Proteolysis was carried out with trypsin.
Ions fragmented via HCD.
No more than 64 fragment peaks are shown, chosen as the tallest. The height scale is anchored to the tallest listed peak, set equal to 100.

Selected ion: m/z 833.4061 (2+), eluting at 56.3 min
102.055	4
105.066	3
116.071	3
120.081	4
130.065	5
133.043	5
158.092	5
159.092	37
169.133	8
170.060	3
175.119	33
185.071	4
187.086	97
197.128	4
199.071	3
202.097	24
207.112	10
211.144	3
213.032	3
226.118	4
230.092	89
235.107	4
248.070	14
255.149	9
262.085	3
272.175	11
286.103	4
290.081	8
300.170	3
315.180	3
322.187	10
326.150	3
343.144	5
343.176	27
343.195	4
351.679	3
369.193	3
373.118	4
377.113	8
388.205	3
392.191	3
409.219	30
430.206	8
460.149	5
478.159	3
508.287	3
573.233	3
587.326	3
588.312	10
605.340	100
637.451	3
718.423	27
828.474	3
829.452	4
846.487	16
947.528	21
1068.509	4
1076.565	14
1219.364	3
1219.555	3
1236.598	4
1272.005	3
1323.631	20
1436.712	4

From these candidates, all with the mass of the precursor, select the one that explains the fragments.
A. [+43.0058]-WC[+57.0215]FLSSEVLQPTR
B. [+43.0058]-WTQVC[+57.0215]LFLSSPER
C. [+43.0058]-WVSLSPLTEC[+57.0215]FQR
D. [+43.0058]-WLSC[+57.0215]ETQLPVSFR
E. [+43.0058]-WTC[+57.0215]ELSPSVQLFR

D fits best. In terms of matched b and y ions, the counts are 3 for A, 3 for B, 3 for C, 15 for D and 5 for E.

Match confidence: 0.99
Peak assignments:
605.34  y5
230.09  b1
159.09  imm W
175.12  y1
409.22  y3
343.18  b2
718.42  y6
202.10  a1
947.53  y8
1323.63  y11
846.49  y7
1076.57  y9
248.07  int SC[+57.0215]
322.19  y2
207.11  int SF-CO
588.31  y5-NH3
430.21  b3
290.08  int C[+57.0215]E
377.11  int SC[+57.0215]E
169.13  int PV-CO
158.09  y1-NH3
133.04  imm C(cam)
829.45  y7-NH3
343.20  int TQL
235.11  int SF
1236.60  y10
197.13  int PV
1436.71  y12
120.08  imm F
102.06  imm E
508.29  y4
392.19  y3-NH3
828.47  y7-H2O
315.18  a2
587.33  y5-H2O
478.16  int SC[+57.0215]ET
211.14  int LP
262.09  int C[+57.0215]E-CO